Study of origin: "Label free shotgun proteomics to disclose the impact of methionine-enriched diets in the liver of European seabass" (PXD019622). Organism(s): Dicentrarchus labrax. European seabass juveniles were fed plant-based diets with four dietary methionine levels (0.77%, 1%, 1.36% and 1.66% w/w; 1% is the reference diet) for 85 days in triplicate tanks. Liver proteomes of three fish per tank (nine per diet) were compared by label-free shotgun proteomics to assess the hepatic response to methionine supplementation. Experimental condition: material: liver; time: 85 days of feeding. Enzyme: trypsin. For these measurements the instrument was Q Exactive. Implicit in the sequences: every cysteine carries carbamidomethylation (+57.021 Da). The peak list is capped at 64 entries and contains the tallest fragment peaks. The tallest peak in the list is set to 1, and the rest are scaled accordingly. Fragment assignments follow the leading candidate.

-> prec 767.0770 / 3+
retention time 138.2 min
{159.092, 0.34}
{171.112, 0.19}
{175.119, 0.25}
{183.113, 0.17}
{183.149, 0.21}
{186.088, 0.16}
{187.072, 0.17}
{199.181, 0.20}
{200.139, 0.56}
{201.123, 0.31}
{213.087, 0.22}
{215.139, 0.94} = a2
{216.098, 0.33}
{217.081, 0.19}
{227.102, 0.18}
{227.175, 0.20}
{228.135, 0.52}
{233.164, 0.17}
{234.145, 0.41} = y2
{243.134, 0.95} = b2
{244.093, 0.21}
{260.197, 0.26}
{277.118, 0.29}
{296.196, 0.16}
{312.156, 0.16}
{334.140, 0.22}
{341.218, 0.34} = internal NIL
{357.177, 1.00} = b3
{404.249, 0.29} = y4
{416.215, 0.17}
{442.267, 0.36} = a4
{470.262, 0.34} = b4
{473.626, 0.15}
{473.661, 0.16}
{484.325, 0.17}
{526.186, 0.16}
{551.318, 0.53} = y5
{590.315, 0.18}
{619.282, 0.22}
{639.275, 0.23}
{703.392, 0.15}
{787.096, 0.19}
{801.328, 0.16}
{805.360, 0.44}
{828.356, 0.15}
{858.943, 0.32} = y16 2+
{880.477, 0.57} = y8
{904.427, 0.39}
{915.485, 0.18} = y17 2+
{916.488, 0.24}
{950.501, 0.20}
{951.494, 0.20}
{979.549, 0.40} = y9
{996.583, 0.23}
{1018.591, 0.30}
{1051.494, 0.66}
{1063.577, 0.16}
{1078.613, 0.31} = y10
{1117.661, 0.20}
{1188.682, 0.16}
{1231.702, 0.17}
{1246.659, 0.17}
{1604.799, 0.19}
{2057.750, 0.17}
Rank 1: LENILLDSEGHVVLTDFGLSK
Conf.: very strong, 99%
Runners-up: n/a
Elemental formula: C103H167N25O34
Calculated mass: 2298.2107 Da
Error: -0.7 ppm
Bonds covered: 10 of 20
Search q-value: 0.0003